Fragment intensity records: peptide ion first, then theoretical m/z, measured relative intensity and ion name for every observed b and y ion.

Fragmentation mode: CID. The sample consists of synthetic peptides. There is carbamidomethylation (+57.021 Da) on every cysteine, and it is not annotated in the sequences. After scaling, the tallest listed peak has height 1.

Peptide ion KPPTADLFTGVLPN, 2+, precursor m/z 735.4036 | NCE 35
230.114: 0.24 y_2
343.198: 0.13 y_3
564.308: 0.02 b_11++
600.335: 0.04 y_6
610.320: 0.01 b_6
620.850: 0.05 b_12++
669.377: 0.07 b_13++
723.404: 0.02 b_7
747.404: 0.01 y_7
870.472: 0.05 b_8
971.520: 0.03 b_9
1028.541: 0.01 b_10
1127.609: 0.30 b_11
1240.694: 1.00 b_12

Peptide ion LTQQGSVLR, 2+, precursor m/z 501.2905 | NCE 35
175.119: 0.33 y_1
215.139: 0.16 b_2
288.203: 0.38 y_2
343.198: 0.08 b_3
387.271: 0.18 y_3
394.225: 1.00 y_7++
444.749: 0.48 y_8++
471.256: 0.46 b_4
474.303: 0.21 y_4
528.278: 0.07 b_5
531.325: 0.87 y_5
615.310: 0.11 b_6
659.383: 0.64 y_6
714.378: 0.05 b_7
787.442: 0.38 y_7
827.462: 0.16 b_8
888.490: 0.03 y_8

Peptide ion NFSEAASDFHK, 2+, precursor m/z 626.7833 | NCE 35
262.119: 0.27 b_2
284.172: 0.04 y_2
349.151: 0.07 b_3
388.190: 0.02 y_7++
431.240: 0.15 y_3
478.193: 0.07 b_4
496.228: 0.32 y_9++
546.267: 0.12 y_4
549.230: 0.09 b_5
553.731: 0.02 b_10++
569.762: 0.25 y_10++
620.267: 0.02 b_6
633.299: 0.10 y_5
704.336: 0.41 y_6
707.299: 0.02 b_7
775.373: 0.50 y_7
822.326: 0.06 b_8
904.416: 0.36 y_8
969.395: 0.02 b_9
991.448: 1.00 y_9
1106.454: 0.12 b_10

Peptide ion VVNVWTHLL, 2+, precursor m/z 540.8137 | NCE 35
199.144: 0.21 b_2
245.186: 0.04 y_2
313.187: 0.30 b_3
382.245: 0.14 y_3
384.724: 0.21 y_6++
412.255: 0.37 b_4
418.724: 0.04 b_7++
441.745: 0.12 y_7++
475.266: 0.20 b_8++
483.293: 0.33 y_4
491.279: 0.05 y_8++
598.335: 0.15 b_5
669.372: 0.86 y_5
699.382: 0.06 b_6
768.440: 0.20 y_6
836.441: 0.10 b_7
882.483: 1.00 y_7
949.525: 0.07 b_8
981.552: 0.03 y_8

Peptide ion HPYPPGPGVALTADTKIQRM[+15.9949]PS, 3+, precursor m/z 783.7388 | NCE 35
235.119: 0.03 b_2
398.182: 0.02 b_3
488.766: 0.09 y_8++
506.239: 0.02 y_4
629.833: 0.04 b_13++
634.298: 0.03 y_5
688.864: 0.03 y_12++
724.382: 0.01 y_13++
737.870: 0.03 b_15++
746.362: 0.01 b_7
747.382: 0.06 y_6
875.477: 0.04 y_7
879.464: 0.03 y_17++
927.991: 0.06 y_18++
976.524: 1.00 y_8
1000.539: 0.01 b_19++
1058.049: 0.35 y_20++
1074.057: 0.01 b_20++
1091.551: 0.01 y_9
1106.575: 0.04 y_21++
1373.685: 0.01 b_14

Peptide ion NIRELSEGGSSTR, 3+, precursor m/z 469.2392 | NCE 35
175.119: 0.02 y_1
228.134: 0.06 b_2
257.143: 0.01 b_4++
276.167: 0.04 y_2
282.640: 0.03 y_6++
313.685: 0.04 b_5++
347.162: 0.04 y_7++
357.201: 0.08 b_6++
363.199: 0.12 y_3
384.235: 0.02 b_3
390.678: 0.13 y_8++
421.722: 0.26 b_7++
447.220: 0.10 y_9++
450.231: 1.00 y_4
478.743: 0.04 b_9++
507.252: 0.18 y_5
511.741: 0.03 y_10++
513.278: 0.13 b_4
522.259: 0.11 b_10++
564.274: 0.39 y_6
565.775: 0.11 b_11++
589.792: 0.47 y_11++
616.299: 0.03 b_12++
626.362: 0.15 b_5
646.334: 0.03 y_12++
693.316: 0.07 y_7
713.394: 0.10 b_6
780.348: 0.02 y_8
842.437: 0.07 b_7

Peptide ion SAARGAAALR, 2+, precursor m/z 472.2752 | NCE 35
159.076: 0.11 b_2
175.119: 0.60 y_1
230.114: 0.07 b_3
251.161: 0.01 y_5++
288.203: 0.11 y_2
293.159: 0.02 b_7++
328.677: 0.08 b_8++
357.722: 0.08 y_7++
359.240: 0.14 y_3
385.219: 0.32 b_9++
386.215: 0.33 b_4
393.241: 0.26 y_8++
428.759: 0.18 y_9++
430.277: 0.22 y_4
443.236: 0.14 b_5
501.314: 0.14 y_5
514.273: 0.07 b_6
558.336: 1.00 y_6
585.310: 0.19 b_7
656.347: 0.71 b_8
769.432: 0.99 b_9

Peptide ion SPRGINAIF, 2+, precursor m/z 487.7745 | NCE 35
166.086: 0.13 y_1
279.170: 0.08 y_2
313.174: 0.01 b_6++
341.193: 0.02 b_3
348.693: 0.19 b_7++
350.207: 0.01 y_3
405.235: 1.00 b_8++
444.259: 0.03 y_8++
464.250: 0.05 y_4
511.299: 0.04 b_5
625.342: 0.04 b_6
696.379: 0.37 b_7
809.463: 0.32 b_8

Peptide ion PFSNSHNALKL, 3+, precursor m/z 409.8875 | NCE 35
130.602: 0.01 y_2++
132.102: 0.14 y_1
245.128: 0.24 b_2
260.197: 0.13 y_2
332.160: 0.05 b_3
335.651: 0.37 b_6++
348.214: 0.08 y_6++
373.281: 0.09 y_3
392.672: 0.45 b_7++
428.191: 0.32 b_8++
444.318: 0.15 y_4
446.203: 0.03 b_4
448.751: 0.08 y_8++
484.733: 0.20 b_9++
492.267: 1.00 y_9++
533.235: 0.05 b_5
548.780: 0.34 b_10++
558.361: 0.84 y_5
565.801: 0.77 y_10++
670.294: 0.07 b_6
695.420: 0.02 y_6
782.452: 0.02 y_7
855.374: 0.05 b_8
968.458: 0.14 b_9

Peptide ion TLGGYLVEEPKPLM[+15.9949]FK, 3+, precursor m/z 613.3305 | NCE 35
215.139: 0.03 b_2
673.873: 0.03 y_11++
755.405: 0.02 y_12++
783.915: 0.04 y_13++
812.426: 1.00 y_14++
868.968: 0.01 y_15++